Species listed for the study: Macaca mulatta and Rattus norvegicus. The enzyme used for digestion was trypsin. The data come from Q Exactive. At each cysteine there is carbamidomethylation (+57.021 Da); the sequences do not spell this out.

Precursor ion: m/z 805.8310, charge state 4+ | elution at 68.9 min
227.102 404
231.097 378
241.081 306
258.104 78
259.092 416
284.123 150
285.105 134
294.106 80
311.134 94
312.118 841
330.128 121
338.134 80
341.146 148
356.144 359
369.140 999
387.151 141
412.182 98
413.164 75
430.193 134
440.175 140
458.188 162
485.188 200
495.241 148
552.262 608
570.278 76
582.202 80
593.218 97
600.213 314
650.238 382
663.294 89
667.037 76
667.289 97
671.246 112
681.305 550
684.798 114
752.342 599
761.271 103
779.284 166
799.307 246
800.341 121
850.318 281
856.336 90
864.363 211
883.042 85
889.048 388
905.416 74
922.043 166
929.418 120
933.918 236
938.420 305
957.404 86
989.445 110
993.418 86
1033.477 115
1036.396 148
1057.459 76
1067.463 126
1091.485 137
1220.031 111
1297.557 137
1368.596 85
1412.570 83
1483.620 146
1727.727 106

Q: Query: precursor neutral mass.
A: 3219.295 Da = 4 × (m/z − 1.00728).

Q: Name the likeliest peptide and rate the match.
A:
1. EEAGAPEEEDAQGPTKADTEEWAEGGGHS[+79.9663]R | 0.99

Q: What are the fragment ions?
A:
- 593.22: y(5)
- 650.24: y(6)
- 779.28: y(7)
- 850.32: y(8)
- 1036.40: y(9)
- 259.09: b(2)
- 330.13: b(3)
- 387.15: b(4)
- 458.19: b(5)
- 495.24: y(5)-H3PO4
- 552.26: y(6)-H3PO4
- 681.31: y(7)-H3PO4
- 761.27: y(7)-H2O
- 752.34: y(8)-H3PO4
- 938.42: y(9)-H3PO4
- 1067.46: y(10)-H3PO4
- 1297.56: y(12)-H3PO4
- 1412.57: y(13)-H3PO4
- 1483.62: y(14)-H3PO4
- 905.42: y(17)-H3PO4 2+
- 933.92: y(18)-H3PO4 2+
- 1220.03: y(23)-H3PO4 2+
- 1368.60: y(26)-H3PO4 2+
- 241.08: b(2)-H2O
- 312.12: b(3)-H2O
- 369.14: b(4)-H2O
- 440.18: b(5)-H2O
- 231.10: a(2)
- 430.19: a(5)
- 227.10: int PE
- 338.13: int PEE-H2O
- 356.14: int PEE
- 485.19: int PEEE
- 600.21: int PEEED
- 671.25: int PEEEDA

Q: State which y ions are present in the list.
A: y5, y6, y7, y8 and y9.

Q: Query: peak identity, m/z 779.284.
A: Peak at m/z 779.284, assigned y(7): the last 7 residues (EGGGHSR), charge 1+.

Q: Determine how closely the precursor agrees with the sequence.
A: theoretical_mz=805.8298; error=+1.5 ppm.

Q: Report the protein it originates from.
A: Secretogranin-1 (CHGB, A0A5F8A667, Macaca mulatta), residues 155 to 184; the same sequence is also encoded elsewhere (other genes: 1).